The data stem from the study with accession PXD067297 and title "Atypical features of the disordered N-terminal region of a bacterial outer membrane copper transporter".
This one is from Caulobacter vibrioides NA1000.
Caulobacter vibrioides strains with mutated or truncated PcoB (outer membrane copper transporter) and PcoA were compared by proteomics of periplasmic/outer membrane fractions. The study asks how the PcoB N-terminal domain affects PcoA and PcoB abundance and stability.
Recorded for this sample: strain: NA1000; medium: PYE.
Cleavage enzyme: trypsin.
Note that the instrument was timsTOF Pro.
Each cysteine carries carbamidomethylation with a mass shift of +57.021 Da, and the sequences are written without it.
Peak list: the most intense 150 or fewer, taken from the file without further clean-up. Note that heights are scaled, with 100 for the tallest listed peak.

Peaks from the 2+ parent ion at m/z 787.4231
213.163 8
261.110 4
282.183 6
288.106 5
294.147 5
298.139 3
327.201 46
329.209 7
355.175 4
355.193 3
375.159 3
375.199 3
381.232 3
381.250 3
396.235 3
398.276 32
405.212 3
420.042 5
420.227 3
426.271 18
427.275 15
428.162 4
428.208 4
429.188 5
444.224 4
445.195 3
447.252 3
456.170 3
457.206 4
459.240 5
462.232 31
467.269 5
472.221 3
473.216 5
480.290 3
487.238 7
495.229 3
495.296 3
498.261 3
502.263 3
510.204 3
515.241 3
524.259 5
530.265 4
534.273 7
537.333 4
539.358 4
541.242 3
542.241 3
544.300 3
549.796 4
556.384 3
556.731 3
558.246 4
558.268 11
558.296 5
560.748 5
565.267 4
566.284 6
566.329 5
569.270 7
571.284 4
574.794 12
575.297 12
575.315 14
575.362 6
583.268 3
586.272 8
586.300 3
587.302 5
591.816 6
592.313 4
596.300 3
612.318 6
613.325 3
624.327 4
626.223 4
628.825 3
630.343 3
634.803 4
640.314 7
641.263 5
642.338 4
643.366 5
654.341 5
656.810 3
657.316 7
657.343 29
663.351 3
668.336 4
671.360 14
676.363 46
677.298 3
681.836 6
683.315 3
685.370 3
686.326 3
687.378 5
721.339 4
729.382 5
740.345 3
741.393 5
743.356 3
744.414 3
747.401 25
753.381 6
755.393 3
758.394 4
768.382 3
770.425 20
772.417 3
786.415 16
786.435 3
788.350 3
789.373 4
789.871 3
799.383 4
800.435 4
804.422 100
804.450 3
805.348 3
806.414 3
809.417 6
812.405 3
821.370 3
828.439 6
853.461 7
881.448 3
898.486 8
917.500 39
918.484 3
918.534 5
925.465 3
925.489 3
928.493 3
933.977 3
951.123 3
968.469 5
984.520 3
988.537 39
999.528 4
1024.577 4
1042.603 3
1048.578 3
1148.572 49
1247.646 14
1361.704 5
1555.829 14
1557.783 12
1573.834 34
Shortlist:
* VLNVCALGATLSEAR [firm, 99%]
Modified residues: only the fixed ones; Molecular formula: C66H116N20O22S; Theoretical neutral mass: 1572.8294 Da; Bonds covered: 11 of 14; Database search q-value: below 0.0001; Protein's organism: Caulobacter vibrioides
Matched peaks: b2 at 213.163 | b3 at 327.201 | y3 at 375.199 | a4 at 398.276 | b4 at 426.271 | y4-H2O at 444.224 | y4 at 462.232 | internal LNVC at 487.238 | y5-NH3 at 558.296 | y11-NH3++ at 566.284 | b5-NH3 at 569.270 | y11++ at 574.794 | y11++ isotope at 575.297 | y5 at 575.315 | b5 at 586.300 | y12++ at 624.327 | b6-NH3 at 640.314 | b6 at 657.343 | y6 at 676.363 | y7-H2O at 729.382 | y7 at 747.401 | b7 at 770.425 | y8 at 804.422 | b9-NH3 at 881.448 | b9 at 898.486 | y9 at 917.500 | y10 at 988.537 | b10 at 999.528 | y11 at 1148.572 | y12 at 1247.646 | y13 at 1361.704 | parent at 1573.834